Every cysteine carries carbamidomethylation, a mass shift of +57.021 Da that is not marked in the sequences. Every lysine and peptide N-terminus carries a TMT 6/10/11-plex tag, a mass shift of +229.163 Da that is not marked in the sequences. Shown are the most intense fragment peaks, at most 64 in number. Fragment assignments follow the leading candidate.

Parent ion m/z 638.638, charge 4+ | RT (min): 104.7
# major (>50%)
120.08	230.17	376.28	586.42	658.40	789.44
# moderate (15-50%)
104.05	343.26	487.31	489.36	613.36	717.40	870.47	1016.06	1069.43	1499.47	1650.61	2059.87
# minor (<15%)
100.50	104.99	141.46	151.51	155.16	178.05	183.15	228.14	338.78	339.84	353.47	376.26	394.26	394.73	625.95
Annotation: 376.28: y1+, 489.36: y2+, 586.42: y3+, 343.26: b1+, 658.40: b4+, 789.44: b5+, 870.47: b11++, 487.31: int EK, 717.40: int TEKE, 104.05: immonium M, 120.08: immonium F, 230.17: whole tag
What it could be:
* ILSDMFSTEKEILPLK 0.90
PTMs: only the fixed ones
Chemical formula: C109[13C]12H202N21[15N]3O32S
Matched intensity: 70%
Bonds covered: 7 of 15
Residues whose order the peaks leave open: L2-D4, F6-E11

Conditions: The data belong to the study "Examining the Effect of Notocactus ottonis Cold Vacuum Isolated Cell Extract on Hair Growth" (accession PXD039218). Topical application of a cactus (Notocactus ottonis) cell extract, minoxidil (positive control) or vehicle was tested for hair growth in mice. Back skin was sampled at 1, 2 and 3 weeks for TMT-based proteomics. Sample details: organism: Mus musculus; material: skin; treatment: vehicle (propylene glycol, ethanol, water); time: 1 week; fraction: 4. The digest was prepared with trypsin. The spectra come from Q Exactive, and fragmentation was by HCD.